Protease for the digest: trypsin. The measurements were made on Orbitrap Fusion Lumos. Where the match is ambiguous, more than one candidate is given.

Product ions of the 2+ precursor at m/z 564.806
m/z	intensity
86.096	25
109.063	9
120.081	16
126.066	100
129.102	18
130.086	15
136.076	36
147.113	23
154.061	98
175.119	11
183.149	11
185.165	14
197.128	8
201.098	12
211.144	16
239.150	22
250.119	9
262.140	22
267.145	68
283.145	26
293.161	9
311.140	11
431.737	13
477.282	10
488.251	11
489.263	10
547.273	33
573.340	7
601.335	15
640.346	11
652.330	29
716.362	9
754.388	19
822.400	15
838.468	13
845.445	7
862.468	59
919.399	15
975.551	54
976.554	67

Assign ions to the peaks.
147.113 (y1 +K), 262.140 (y2 +D), 489.263 (y4 +NL), 652.330 (y5 +Y), 862.468 (y7 +PI), 431.737 (y7++), 975.551 (y8 +L), 267.145 (b2 +H[+15.9949]L), 477.282 (b4 +PI), 640.346 (b5 +Y), 754.388 (b6 +N), 129.102 (y1-H2O), 130.086 (y1-NH3), 845.445 (y7-NH3), 126.066 (a1), 239.150 (a2), 183.149 (internal-LP-CO), 211.144 (internal-LP), 488.251 (internal-PIYN), 601.335 (internal-PIYNL), 716.362 (internal-PIYNLD), 86.096 (immonium L/I), 136.076 (immonium Y), 976.554 (y8 isotope)

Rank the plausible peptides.
1) H[+15.9949]LPIYNLDK [90%]

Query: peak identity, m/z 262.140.
The peak at m/z 262.140 is assigned to y2, which represents the last 2 residues (DK), charge 1+.